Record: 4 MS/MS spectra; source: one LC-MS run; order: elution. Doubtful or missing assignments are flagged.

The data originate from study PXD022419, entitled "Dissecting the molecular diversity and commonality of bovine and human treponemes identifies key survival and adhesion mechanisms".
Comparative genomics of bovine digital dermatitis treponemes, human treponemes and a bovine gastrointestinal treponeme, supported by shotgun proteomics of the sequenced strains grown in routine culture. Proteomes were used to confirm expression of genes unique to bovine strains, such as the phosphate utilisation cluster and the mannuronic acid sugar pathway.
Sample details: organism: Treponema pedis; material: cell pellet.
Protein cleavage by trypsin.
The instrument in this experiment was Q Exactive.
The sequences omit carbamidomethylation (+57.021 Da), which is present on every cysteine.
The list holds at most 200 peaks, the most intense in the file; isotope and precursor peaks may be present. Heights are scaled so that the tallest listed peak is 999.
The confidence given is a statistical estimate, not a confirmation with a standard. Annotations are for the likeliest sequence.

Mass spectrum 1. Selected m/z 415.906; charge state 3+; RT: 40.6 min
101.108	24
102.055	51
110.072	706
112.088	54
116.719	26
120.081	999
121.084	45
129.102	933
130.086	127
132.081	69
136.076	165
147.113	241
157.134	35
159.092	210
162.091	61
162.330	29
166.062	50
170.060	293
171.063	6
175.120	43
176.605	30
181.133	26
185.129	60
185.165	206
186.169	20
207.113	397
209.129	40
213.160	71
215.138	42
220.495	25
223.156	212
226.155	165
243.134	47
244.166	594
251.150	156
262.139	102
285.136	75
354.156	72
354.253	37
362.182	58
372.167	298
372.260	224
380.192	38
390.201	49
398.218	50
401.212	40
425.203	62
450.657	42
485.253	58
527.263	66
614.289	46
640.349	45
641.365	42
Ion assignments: 147.113 (y1), 244.166 (y2), 372.260 (y3), 372.167 (b3), 485.253 (b4), 243.134 (b4++), 614.289 (b5), 129.102 (y1-H2O), 130.086 (y1-NH3), 226.155 (y2-H2O), 354.253 (y3-H2O), 354.156 (b3-H2O), 207.113 (a2), 223.156 (internal HI-CO), 251.150 (internal HI), 285.136 (internal FH), 362.182 (internal HIE-H2O), 380.192 (internal HIE), 390.201 (internal IEF), 398.218 (internal FHI), 527.263 (internal FHIE), 101.108 (immonium K), 102.055 (immonium E), 110.072 (immonium H), 120.081 (immonium F), 121.084 (immonium F isotope)
Rank 1: SFHIEFIKPK
Chance of being right: 90%

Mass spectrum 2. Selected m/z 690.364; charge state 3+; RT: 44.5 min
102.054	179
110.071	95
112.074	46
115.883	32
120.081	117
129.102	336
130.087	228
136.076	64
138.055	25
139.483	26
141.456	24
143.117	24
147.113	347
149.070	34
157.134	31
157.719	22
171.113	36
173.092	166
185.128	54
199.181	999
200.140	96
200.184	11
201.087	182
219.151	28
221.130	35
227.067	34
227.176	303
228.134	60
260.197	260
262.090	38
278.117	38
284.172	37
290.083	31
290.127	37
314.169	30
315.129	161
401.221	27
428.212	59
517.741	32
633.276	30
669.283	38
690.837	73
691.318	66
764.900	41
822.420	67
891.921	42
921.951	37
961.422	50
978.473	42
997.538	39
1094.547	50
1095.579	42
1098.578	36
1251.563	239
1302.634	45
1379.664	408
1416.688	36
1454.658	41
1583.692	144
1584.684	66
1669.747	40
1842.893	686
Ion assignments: 147.113 (y1), 260.197 (y2), 961.422 (y8), 764.900 (y13++), 1842.893 (y16), 921.951 (y16++), 227.176 (b2), 129.102 (y1-H2O), 130.087 (y1-NH3), 822.420 (b8-NH3), 199.181 (a2), 157.134 (internal IA-CO), 173.092 (internal AE-CO), 185.128 (internal IA), 200.140 (internal NL-CO), 201.087 (internal AE), 228.134 (internal NL), 290.083 (internal CE), 314.169 (internal IAE), 315.129 (internal AEN), 428.212 (internal IAEN), 102.054 (immonium E), 200.184 (a2 isotope)
Rank 1: IIAENLNAIRPDACEEIK
Chance of being right: 65%

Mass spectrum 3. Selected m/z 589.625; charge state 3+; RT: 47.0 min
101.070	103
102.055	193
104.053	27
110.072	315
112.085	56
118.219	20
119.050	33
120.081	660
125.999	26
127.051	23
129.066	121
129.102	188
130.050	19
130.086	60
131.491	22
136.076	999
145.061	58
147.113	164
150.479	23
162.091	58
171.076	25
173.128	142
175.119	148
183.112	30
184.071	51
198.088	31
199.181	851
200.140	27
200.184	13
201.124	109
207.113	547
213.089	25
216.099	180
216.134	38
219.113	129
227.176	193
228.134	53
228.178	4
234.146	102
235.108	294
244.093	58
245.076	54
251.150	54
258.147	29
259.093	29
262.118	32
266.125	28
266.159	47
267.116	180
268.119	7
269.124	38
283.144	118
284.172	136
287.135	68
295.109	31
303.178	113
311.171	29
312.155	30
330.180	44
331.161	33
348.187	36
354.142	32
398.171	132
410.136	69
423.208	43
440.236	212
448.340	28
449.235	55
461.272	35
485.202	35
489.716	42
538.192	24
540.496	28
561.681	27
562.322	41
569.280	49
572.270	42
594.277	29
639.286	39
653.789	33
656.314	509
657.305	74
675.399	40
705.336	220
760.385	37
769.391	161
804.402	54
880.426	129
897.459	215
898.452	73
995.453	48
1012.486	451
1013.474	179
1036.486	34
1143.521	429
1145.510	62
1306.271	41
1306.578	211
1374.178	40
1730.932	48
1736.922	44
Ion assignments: 175.119 (y1), 303.178 (y2), 440.236 (y3), 569.280 (y4), 656.314 (y5), 769.391 (y6), 897.459 (y7), 449.235 (y7++), 1012.486 (y8), 1143.521 (y9), 572.270 (y9++), 1306.578 (y10), 653.789 (y10++), 227.176 (b2), 461.272 (b4), 423.208 (y3-NH3), 639.286 (y5-NH3), 880.426 (y7-NH3), 995.453 (y8-NH3), 199.181 (a2), 173.128 (internal IS-CO), 183.112 (internal IS-H2O), 201.124 (internal IS), 207.113 (internal SF-CO), 216.099 (internal DQ-CO), 235.108 (internal SF), 244.093 (internal DQ), 266.125 (internal HQ), 267.116 (internal YM-CO), 295.109 (internal YM), 354.142 (internal SEH), 398.171 (internal SFY), 410.136 (internal YMD), 101.070 (immonium Q), 102.055 (immonium E), 104.053 (immonium M), 110.072 (immonium H), 120.081 (immonium F), 136.076 (immonium Y), 200.184 (a2 isotope), 228.178 (b2 isotope), 268.119 (internal YM-CO isotope)
Rank 1: IISFYMDQISEHQR
Chance of being right: 99%

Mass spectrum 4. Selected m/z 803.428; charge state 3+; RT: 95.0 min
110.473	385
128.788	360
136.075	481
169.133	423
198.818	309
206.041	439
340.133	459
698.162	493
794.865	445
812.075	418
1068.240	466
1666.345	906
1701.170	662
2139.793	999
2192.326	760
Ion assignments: no assignments
Rank 1: unknown